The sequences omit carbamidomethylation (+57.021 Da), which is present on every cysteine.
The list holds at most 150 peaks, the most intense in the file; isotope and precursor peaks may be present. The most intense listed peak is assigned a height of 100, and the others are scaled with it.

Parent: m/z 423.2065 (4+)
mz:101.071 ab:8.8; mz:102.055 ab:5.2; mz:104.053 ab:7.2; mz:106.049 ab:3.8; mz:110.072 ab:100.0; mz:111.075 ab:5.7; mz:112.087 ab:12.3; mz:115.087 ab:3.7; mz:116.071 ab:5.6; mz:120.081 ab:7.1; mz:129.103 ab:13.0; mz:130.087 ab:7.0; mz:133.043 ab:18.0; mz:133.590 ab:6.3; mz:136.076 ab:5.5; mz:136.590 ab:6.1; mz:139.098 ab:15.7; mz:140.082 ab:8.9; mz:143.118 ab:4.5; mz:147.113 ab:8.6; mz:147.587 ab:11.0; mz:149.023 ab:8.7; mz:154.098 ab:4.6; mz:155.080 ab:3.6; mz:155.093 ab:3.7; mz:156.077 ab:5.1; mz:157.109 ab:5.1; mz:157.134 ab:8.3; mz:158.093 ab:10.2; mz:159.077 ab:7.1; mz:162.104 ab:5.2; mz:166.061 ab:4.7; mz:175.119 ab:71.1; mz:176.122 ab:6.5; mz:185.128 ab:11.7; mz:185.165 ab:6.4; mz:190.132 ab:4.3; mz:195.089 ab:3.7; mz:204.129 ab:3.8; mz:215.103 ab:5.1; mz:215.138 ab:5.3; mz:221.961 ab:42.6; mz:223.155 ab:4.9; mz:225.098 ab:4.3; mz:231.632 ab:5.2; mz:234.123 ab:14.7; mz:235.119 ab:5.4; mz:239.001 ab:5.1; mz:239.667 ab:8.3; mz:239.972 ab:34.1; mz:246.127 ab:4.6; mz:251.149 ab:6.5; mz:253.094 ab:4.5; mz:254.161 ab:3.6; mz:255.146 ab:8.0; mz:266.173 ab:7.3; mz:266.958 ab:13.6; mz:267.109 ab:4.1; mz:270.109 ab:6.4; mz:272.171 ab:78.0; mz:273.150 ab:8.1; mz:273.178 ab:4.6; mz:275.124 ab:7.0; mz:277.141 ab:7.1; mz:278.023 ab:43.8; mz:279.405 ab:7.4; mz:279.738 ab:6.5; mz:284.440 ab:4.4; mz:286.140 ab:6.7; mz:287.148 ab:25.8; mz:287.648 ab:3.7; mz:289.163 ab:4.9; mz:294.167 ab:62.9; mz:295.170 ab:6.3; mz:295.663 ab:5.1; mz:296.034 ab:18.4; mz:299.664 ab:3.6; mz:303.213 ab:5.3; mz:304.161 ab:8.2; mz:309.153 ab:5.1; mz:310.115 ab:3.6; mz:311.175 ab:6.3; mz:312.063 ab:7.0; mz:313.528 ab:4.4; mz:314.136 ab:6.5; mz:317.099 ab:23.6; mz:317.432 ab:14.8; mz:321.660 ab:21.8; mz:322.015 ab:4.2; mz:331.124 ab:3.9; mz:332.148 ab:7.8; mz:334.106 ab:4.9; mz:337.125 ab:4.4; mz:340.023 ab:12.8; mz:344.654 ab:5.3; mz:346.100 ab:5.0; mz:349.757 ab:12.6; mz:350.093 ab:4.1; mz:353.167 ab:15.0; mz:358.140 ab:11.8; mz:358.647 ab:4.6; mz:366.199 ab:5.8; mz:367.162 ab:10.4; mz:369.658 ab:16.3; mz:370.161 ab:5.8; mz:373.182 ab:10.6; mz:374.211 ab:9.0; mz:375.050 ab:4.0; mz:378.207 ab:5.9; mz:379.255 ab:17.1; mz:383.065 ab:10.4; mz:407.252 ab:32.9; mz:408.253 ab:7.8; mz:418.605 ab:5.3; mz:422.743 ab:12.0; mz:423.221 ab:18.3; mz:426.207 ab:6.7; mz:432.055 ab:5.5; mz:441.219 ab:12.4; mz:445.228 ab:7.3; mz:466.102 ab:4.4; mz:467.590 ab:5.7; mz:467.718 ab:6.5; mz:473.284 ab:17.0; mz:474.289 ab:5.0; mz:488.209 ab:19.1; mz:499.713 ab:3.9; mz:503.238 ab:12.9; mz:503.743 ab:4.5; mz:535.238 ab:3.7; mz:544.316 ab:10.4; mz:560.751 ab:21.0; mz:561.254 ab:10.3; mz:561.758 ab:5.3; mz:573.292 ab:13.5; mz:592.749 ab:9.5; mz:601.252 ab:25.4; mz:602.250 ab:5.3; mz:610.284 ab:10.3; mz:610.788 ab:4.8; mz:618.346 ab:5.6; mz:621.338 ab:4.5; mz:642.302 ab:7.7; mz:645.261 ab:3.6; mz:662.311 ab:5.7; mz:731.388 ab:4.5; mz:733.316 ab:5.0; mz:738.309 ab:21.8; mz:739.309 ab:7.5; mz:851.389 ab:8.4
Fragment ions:
mz,ion
102.055,Imm-E
104.053,Imm-M
110.072,Imm-H
111.075,Imm-H isotope
112.087,Imm-R-NH3
133.043,Imm-C(cam)
147.587,b2++
157.109,y1-H2O
158.093,y1-NH3
175.119,y1
176.122,y1 isotope
204.129,b3++
266.173,a2
277.141,b2-NH3
286.140,internal-VDA
294.167,b2
295.170,b2 isotope
304.161,y2
311.175,b5++
334.106,internal-DAM[Oxidation]
369.658,y5++
370.161,y5++ isotope
379.255,a3
407.252,b3
408.253,b3 isotope
441.219,y3
467.718,y7-CH4SO++
499.713,y7++
503.238,y8-CH4SO++
503.743,y8-CH4SO++ isotope
535.238,y8++
560.751,y9-CH4SO++
561.254,y9-CH4SO++ isotope
561.758,y9-CH4SO++ 2nd isotope
592.749,y9++
601.252,y4
602.250,y4 isotope
738.309,y5
739.309,y5 isotope
851.389,y6
Proposed peptide: RHIVDAM[Oxidation]LHCHER (0.99)
Formula: C69H112N26O20S2
Calculated mass: 1688.7988 Da
Share of listed intensity explained: 37%
Bond coverage: 11 of 12

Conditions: Digestion protease: trypsin. The fragmentation method was HCD, and the measurements were made on Q Exactive HF.